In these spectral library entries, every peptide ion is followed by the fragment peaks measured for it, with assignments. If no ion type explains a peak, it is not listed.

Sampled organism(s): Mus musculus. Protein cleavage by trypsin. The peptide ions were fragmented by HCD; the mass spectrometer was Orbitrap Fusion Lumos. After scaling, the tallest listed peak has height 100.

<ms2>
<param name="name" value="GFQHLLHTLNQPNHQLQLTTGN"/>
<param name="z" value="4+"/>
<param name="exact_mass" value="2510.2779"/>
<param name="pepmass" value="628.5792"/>
<peak_mz>110.071 133.061 173.056 177.102 190.083 291.132 417.221 467.752 524.290 572.302 581.316 583.303 589.306 589.636 615.316 645.342 669.685 707.384 718.366 729.382 741.067 819.418 883.446 939.993 995.525 1004.022 1047.575 1060.570 1061.076</peak_mz>
<intensity>15 90 48 12 56 39 9 10 18 12 10 20 30 42 10 35 100 21 12 15 10 16 29 41 9 70 12 20 30</intensity>
<annotation>"immonium H" "y1" "y2-NH3" "a2" "y2" "y3" "b7^2" "b8^2" "b9^2" "b10-H2O^2" "b10^2" "b5" "b15^3" "b15^3 iso1" "y6-H2O" "b11^2" "b17^3" "b18^3" "internal-PNHQLQ" "y7-NH3" "b19^3" "b14^2" "b15^2" "b16^2" "b17-NH3^2" "b17^2" "b9" "b18^2" "b18^2 iso1"</annotation>
</ms2>
Assignment confidence: 99%